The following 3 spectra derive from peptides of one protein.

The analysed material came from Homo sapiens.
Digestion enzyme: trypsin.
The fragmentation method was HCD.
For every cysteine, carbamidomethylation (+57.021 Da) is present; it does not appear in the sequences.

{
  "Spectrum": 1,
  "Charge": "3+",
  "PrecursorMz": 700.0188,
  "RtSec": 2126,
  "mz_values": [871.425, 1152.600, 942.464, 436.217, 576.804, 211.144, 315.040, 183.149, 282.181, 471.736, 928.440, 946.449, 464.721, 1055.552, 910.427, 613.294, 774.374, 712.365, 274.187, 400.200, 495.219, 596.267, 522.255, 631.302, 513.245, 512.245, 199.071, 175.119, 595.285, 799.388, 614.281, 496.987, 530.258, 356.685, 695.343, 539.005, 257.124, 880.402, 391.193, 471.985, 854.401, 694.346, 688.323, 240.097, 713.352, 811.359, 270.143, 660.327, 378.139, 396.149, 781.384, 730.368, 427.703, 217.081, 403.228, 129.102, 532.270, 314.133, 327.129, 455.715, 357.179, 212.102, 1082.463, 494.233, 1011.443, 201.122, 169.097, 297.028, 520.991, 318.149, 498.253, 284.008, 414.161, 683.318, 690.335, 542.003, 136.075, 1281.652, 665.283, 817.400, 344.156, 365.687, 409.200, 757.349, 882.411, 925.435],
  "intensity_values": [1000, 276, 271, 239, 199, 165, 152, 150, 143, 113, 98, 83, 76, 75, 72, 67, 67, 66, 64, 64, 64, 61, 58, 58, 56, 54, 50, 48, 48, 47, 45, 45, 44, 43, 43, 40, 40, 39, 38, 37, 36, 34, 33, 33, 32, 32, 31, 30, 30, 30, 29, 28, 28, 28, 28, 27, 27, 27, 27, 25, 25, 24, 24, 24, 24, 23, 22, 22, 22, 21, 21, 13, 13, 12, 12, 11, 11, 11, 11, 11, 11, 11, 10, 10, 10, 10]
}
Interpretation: QQSSVTVSEPLAPNQEEVR
Estimated probability: 99%
Peak annotations:
ion	m/z
int AP	169.10
y1	175.12
int PL-CO	183.15
int SE-H2O	199.07
int VT	201.12
int PL	211.14
int PN	212.10
int SE	217.08
b2-NH3	240.10
b2	257.12
y2	274.19
int PLA	282.18
int SEP	314.13
b3-NH3	327.13
b3	344.16
y3	403.23
b4-NH3	414.16
y7-NH3^2+	427.70
y7^2+	436.22
y8^2+	471.74
b5-H2O	512.25
b5	530.26
y4	532.27
y10^2+	576.80
b6-H2O	613.29
b6-NH3	614.28
b6	631.30
y5	660.33
p-NH3^3+	694.35
b7-H2O	712.37
b7-NH3	713.35
b7	730.37
y6-NH3	757.35
y6	774.37
b8-H2O	799.39
b8	817.40
y7-NH3	854.40
y7	871.43
y8-NH3	925.44
b9-H2O	928.44
y8	942.46
b9	946.45
y9	1055.55
y10	1152.60
y11	1281.65

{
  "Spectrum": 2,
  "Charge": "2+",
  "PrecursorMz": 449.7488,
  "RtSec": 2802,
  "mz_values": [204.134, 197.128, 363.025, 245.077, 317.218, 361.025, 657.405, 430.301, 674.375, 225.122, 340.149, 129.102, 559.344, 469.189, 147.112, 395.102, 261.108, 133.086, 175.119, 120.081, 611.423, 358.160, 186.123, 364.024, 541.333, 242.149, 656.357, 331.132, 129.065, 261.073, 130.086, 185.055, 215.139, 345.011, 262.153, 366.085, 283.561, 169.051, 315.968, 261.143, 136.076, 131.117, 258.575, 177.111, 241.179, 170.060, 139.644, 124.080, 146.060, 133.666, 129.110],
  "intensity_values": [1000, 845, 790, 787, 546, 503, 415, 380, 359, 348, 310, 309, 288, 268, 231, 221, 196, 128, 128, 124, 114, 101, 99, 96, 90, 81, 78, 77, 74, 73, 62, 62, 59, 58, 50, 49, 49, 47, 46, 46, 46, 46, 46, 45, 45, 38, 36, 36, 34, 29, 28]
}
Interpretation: (pyro)-QIDELLGK
Estimated probability: 99%
Peak annotations:
ion	m/z
y1-H2O	129.10
y1-NH3	130.09
y1	147.11
y2-H2O	186.12
a2	197.13
y2	204.13
b2	225.12
int DE	245.08
y3	317.22
b3	340.15
int IDE	358.16
y4	430.30
b4	469.19
y5-H2O	541.33
y5	559.34
y6-H2O	656.36
y6	674.38

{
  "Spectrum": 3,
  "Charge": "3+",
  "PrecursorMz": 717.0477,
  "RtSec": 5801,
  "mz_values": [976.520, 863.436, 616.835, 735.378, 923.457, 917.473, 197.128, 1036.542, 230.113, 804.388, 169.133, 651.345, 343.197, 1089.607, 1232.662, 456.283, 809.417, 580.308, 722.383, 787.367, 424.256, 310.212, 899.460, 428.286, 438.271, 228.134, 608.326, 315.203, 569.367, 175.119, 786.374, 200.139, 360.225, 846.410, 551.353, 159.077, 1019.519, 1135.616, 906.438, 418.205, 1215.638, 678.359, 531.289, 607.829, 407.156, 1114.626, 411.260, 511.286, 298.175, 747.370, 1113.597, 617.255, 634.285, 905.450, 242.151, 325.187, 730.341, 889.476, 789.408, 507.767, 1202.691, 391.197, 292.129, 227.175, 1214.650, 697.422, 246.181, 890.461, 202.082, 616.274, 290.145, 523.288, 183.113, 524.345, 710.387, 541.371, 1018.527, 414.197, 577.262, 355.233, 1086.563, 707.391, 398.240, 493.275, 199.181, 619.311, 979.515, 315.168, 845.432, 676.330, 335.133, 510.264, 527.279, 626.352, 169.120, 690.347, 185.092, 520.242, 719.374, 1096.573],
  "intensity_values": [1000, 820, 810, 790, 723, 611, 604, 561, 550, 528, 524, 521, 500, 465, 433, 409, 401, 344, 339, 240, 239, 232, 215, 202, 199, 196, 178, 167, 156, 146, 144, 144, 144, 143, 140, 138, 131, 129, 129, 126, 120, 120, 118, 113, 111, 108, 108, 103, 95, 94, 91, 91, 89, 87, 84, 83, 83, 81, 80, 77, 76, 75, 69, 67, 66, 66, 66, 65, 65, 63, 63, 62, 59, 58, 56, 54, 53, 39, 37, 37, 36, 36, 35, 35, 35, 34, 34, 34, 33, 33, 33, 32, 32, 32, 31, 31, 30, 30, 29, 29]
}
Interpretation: QVYQDLGIPVLNSAAGYNVK
Estimated probability: 99%
Peak annotations:
ion	m/z
int SA	159.08
int PV-CO	169.13
int PV	197.13
a2	200.14
int NS	202.08
b2	228.13
int SAA	230.11
y2	246.18
int YQ	292.13
int IPV	310.21
int LNS	315.17
int GYN	335.13
y3-NH3	343.20
y3	360.23
b3	391.20
int YQD	407.16
int QDLG	414.20
int PVLN	424.26
y10-NH3^2+	510.26
int PVLNS	511.29
int YQDL	520.24
y4	523.29
y5	580.31
y12-H2O^2+	607.83
y12-NH3^2+	608.33
b5-H2O	616.27
y12^2+	616.84
b5-NH3	617.26
b5	634.29
y6	651.35
a6	719.37
y7	722.38
b6-NH3	730.34
b6	747.37
b7-H2O	786.37
b7-NH3	787.37
b7	804.39
y8	809.42
a8	889.48
b8-H2O	899.46
y9-H2O	905.45
y9-NH3	906.44
b8	917.47
y9	923.46
y10-H2O	1018.53
y10-NH3	1019.52
y10	1036.54
b10-NH3	1096.57
b10	1113.60
y11	1135.62
y12-H2O	1214.65
y12-NH3	1215.64
y12	1232.66

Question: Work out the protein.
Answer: AT-rich interactive domain-containing protein 4B (ARID4B, Q4LE39).

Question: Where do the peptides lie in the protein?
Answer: QIDELLGK (168-175), QVYQDLGIPVLNSAAGYNVK (364-383), QQSSVTVSEPLAPNQEEVR (1041-1059).

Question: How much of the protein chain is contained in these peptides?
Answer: 4% coverage, from 47 of 1312 residues.